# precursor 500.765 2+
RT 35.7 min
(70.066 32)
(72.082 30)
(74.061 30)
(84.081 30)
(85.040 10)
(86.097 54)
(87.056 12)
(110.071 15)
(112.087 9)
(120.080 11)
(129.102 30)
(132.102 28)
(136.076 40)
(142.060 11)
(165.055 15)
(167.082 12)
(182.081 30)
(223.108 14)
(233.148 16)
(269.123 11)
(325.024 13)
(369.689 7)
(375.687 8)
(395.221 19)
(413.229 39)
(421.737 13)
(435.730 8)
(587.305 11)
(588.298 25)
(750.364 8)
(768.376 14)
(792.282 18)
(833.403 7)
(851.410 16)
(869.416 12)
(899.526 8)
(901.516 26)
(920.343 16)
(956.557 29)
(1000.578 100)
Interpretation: KFHPNGSTL
Reliability: 0.90
Calculated mass: 999.5138 Da | Explained intensity: 45% | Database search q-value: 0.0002 | Residues the ladder does not order: K1-H3, P4-S7
Identified fragments: 70.066: immonium P; 74.061: immonium T; 84.081: immonium K-NH3; 86.097: immonium L/I; 87.056: immonium N; 110.071: immonium H; 120.080: immonium F; 132.102: y1; 233.148: y2; 269.123: internal-PNG; 375.687: b7-H2O 2+; 395.221: b3-H2O; 413.229: b3; 588.298: y6; 750.364: b7-H2O; 768.376: b7; 851.410: b8-H2O; 869.416: b8

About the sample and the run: Species: Homo sapiens. Recorded for this sample: extract: MHC class I immunoprecipitated peptides. The peptides were analyzed without enzymatic digestion. The instrument in this experiment was orbitrap.